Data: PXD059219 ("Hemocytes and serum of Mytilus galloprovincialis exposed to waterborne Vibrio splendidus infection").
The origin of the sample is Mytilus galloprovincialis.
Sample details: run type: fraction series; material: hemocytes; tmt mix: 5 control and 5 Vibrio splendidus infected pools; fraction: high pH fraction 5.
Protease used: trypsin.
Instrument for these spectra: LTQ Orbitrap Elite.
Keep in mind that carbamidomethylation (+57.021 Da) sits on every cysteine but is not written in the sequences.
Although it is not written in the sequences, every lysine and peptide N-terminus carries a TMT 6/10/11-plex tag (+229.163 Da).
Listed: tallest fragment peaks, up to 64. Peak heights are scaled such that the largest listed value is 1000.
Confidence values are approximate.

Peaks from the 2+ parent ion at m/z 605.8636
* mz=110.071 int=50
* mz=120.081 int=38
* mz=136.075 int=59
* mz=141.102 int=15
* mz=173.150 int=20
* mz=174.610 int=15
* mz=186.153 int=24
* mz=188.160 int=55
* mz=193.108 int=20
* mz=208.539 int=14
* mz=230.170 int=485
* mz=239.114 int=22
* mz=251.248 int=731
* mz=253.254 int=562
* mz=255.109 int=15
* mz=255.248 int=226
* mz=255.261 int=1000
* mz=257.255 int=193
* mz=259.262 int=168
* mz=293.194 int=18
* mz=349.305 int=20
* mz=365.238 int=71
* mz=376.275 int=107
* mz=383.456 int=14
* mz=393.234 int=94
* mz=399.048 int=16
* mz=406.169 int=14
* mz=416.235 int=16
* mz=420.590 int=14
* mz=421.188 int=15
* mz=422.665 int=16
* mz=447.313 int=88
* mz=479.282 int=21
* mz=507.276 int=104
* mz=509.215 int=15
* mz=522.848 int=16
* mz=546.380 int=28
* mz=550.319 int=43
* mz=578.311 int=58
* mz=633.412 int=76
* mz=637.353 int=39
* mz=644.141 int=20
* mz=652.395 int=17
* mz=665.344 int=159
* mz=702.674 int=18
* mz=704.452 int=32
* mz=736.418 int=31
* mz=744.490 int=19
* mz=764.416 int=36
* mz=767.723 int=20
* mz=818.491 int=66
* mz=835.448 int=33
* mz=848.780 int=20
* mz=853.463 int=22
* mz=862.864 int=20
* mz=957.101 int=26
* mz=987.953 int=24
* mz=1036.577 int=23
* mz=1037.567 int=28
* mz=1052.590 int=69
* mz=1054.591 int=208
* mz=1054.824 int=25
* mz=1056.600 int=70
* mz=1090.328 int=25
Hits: {"YNASVAK": "near certain"}
Mods: only the fixed ones
Elemental formula: C49[13C]8H93N11[15N]2O15
Calculated mass: 1209.7123 Da
Bonds covered: 6 of 6
Protein: Calpain, invertebrate (MGAL_10B085742, A0A8B6BV54)
Measured neutral mass: 1209.713 Da
Identified fragments:
mz,ion
230.17,cleaved tag
665.34,b4
376.28,y1
507.28,b2
393.23,b1
447.31,y2
633.41,y4
365.24,a1
818.49,y6
136.08,imm. Y
578.31,b3
550.32,a3
637.35,a4
764.42,b5
835.45,b6
704.45,y5
736.42,a5
546.38,y3
479.28,a2